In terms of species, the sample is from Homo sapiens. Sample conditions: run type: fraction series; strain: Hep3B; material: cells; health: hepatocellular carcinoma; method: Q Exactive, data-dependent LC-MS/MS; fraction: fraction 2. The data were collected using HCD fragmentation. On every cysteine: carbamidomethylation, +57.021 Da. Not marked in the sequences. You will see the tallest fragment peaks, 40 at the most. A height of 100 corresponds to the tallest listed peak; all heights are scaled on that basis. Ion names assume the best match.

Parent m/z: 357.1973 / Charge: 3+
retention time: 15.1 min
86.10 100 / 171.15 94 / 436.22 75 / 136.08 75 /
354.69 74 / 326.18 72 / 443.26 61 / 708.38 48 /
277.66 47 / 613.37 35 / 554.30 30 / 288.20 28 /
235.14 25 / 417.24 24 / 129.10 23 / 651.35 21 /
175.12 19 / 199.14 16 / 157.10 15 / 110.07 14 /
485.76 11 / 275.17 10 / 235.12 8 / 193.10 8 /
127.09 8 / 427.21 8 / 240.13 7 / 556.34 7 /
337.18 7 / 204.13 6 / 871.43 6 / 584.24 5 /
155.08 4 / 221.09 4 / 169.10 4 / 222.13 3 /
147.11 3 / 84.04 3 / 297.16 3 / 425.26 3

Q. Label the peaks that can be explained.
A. immonium L/I (86.10); a2 (171.15); y7(2+) (436.22); immonium Y (136.08); y6(2+) (354.69); y5(2+) (326.18); y6 (708.38); y4(2+) (277.66); y4 (554.30); y2 (288.20); y3 (417.24); y5 (651.35); y1 (175.12); b2 (199.14); immonium H (110.07); y8(2+) (485.76); int. PH (235.12); int. YG-28 (193.10); int. GP-28 (127.09); y7-18(2+) (427.21); y7 (871.43); int. GP (155.08); int. YG (221.09); immonium E-18 (84.04)

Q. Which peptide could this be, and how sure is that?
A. VVYGPHEIR (confidence 0.99)

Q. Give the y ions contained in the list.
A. y1, y2, y3, y4, y5, y6, y7 and y8.

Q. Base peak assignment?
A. m/z 86.10 corresponds to immonium L/I, i.e. the immonium ion of leucine or isoleucine.